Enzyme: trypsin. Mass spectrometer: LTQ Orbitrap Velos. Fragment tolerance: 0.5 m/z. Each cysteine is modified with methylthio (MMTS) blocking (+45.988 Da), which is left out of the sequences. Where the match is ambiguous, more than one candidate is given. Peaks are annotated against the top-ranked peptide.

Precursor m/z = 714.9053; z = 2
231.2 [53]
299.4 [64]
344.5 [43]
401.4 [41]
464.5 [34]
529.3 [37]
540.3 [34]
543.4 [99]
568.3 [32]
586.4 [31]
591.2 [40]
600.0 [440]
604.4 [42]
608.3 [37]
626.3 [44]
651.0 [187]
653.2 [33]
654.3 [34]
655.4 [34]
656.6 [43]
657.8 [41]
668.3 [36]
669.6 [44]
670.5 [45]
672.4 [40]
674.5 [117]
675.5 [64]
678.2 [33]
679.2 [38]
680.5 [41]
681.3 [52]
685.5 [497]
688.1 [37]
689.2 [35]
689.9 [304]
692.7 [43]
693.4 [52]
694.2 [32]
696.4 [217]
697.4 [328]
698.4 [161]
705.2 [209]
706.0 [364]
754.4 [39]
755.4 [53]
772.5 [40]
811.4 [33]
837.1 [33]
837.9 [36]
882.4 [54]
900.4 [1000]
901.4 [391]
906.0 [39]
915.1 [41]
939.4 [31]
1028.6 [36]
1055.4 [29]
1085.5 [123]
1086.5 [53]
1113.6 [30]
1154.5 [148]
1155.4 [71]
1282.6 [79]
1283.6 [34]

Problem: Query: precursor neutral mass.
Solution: 1427.796 Da = 2 × (m/z − 1.00728).

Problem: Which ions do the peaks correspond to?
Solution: 674.5 = y7, 900.4 = y9 +PE, 1028.6 = y10 +K, 1085.5 = y11 +G, 543.4 = y11++, 600.0 = y12++ +I, 231.2 = b2 +TE, 626.3 = b6, 755.4 = b7 +E, 1055.4 = b11, 1154.5 = b12 +V, 1282.6 = b13 +K, 882.4 = y9-H2O, 608.3 = b6-H2O, 706.0 = p-H2O++, 675.5 = y7 isotope, 901.4 = y9 isotope, 1086.5 = y11 isotope, 1155.4 = b12 isotope, 1283.6 = b13 isotope

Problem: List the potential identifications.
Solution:
#1 TEIGKPEAGATVKK | secure

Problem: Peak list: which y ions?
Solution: y7, y9, y10, y11 and y12.

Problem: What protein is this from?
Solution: RRM domain-containing protein (BEMITA_LOCUS13720, A0A9P0CE78), residues 87 to 100.

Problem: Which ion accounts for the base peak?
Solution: The ion at m/z 900.4 is y9, corresponding to the last 9 residues (PEAGATVKK), charge 1+.